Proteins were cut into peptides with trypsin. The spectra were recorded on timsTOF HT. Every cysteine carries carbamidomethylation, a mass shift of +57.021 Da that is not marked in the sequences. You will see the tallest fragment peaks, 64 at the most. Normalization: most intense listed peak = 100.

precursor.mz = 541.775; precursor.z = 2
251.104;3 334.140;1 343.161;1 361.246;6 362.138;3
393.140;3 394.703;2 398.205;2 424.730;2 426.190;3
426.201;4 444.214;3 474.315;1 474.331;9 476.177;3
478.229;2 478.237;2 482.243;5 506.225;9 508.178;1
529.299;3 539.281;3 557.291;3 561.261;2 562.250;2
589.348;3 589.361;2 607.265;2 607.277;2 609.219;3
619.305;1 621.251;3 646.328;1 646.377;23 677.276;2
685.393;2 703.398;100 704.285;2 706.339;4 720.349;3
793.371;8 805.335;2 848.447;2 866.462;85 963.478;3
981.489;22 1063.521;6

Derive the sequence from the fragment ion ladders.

The neutral mass is 1081.535 Da for the 2+ precursor at m/z 541.775.

The y series goes from the C-terminus, and its starting value is water plus a proton (19.018):
y 361.246: +342.228 = an unread stretch
y 474.331: +113.085 = L/I
y 589.361: +115.030 = D
y 646.377: +57.016 = G
y 703.398: +57.021 = G
y 866.462: +163.064 = Y
y 981.489: +115.027 = D
From the final y ion to the whole peptide (MH+): 101.05 = T

Result: TDYGGDL<gap 342.228>, incomplete where a mass is shown. L stands for leucine or isoleucine, which have the same mass.

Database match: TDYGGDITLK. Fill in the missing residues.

342.228 Da is TLK, whose residues add up to 342.227.
Its calculated mass is 1081.529 Da, and the precursor gives 1081.535.

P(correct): 99%
Annotation: 361.246 (y3); 474.331 (y4); 589.361 (y5); 646.377 (y6); 703.398 (y7); 866.462 (y8); 981.489 (y9); 609.219 (b6); 685.393 (y7-H2O); 848.447 (y8-H2O); 424.730 (y8-H2O++); 963.478 (y9-H2O); 482.243 (y9-H2O++); 362.138 (b3-H2O); 476.177 (b5-H2O); 704.285 (b7-H2O); 805.335 (b8-H2O); 343.161 (internal GGDI); 393.140 (internal DYGG)